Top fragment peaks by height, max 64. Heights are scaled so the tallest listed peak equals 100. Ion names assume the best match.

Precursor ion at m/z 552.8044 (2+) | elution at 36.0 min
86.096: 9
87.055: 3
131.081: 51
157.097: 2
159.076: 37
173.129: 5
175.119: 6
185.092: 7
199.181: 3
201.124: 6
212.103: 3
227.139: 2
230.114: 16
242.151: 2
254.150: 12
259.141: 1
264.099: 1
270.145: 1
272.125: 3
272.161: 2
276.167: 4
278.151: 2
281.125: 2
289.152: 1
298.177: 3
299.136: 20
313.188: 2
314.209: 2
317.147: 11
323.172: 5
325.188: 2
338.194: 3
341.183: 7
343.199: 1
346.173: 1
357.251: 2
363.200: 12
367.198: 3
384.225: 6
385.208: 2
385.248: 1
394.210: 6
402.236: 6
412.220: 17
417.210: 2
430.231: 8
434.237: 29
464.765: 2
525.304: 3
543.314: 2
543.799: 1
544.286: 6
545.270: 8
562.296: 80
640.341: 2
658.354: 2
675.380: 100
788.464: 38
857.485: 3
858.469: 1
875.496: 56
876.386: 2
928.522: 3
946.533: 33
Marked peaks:
175.12: y1 +R
276.17: y2 +T
363.20: y3 +S
434.24: y4 +A
562.30: y5 +Q
675.38: y6 +I
338.19: y6++
788.46: y7 +L
875.50: y8 +S
946.53: y9 +A
159.08: b2 +SA
230.11: b3 +A
317.15: b4 +S
430.23: b5 +L
543.31: b6 +I
259.14: y2-NH3
346.17: y3-NH3
417.21: y4-NH3
545.27: y5-NH3
658.35: y6-NH3
857.49: y8-H2O
858.47: y8-NH3
928.52: y9-H2O
464.77: y9-H2O++
212.10: b3-H2O
299.14: b4-H2O
412.22: b5-H2O
525.30: b6-H2O
131.08: a2
289.15: a4
402.24: a5
543.80: parent-H2O++
173.13: internal SL-CO
201.12: internal SL
242.15: internal IQ
254.15: internal ASL-H2O
272.16: internal ASL
313.19: internal IQA
314.21: internal SLI
343.20: internal AASL
385.25: internal ASLI
86.10: immonium L/I
Suggested sequence: SAASLIQASTR - 99%
Modifications: none; Precursor mass error: +0.7 ppm

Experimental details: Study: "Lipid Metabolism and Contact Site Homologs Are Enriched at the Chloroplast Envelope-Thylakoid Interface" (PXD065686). This sample is of Lathyrus oleraceus origin. Recorded for this sample: material: chloroplast membrane fraction; extract: sucrose gradient membrane fraction, in-gel tryptic digest. Protease: trypsin. Instrument: Orbitrap Eclipse.